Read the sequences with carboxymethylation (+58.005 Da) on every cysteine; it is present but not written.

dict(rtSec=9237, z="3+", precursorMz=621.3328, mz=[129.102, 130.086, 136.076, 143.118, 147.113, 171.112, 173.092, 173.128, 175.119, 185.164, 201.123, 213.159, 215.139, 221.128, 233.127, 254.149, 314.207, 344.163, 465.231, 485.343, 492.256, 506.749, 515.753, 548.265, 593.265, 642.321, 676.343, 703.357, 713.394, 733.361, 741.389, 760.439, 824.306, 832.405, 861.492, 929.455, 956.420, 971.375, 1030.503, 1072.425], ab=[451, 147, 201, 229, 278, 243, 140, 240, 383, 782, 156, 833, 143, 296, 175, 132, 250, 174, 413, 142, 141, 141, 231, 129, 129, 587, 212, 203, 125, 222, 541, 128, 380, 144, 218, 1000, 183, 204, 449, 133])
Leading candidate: RPTASEVPYTSGMPIKK
Estimated confidence: very likely
Modifications: none
Precursor mass error: -0.1 ppm
Explained intensity: 26%
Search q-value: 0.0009
Taxon: Callithrix jacchus
Observed mass: 1860.977 Da
Order not fixed by the main ion series: R1-E6, P8-Y9, S11-M13, P14-K16
Annotation: 642.32 [b6] | 741.39 [b7] | 129.10 [y1-H2O] | 147.11 [y1] | 861.49 [y8] | 136.08 [Imm-Y] | 130.09 [y1-NH3] | 485.34 [y4] | 492.26 [b9-H2O++] | 760.44 [y7] | 713.39 [a7]

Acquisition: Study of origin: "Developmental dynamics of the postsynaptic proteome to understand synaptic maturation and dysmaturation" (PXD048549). The study's record names Callithrix jacchus and Mus musculus. Experimental condition: health: normal; time: adult; extract: postsynaptic density fraction. The proteins were cleaved with trypsin. Peptides were fragmented with HCD and the spectra were recorded on Q Exactive HF-X.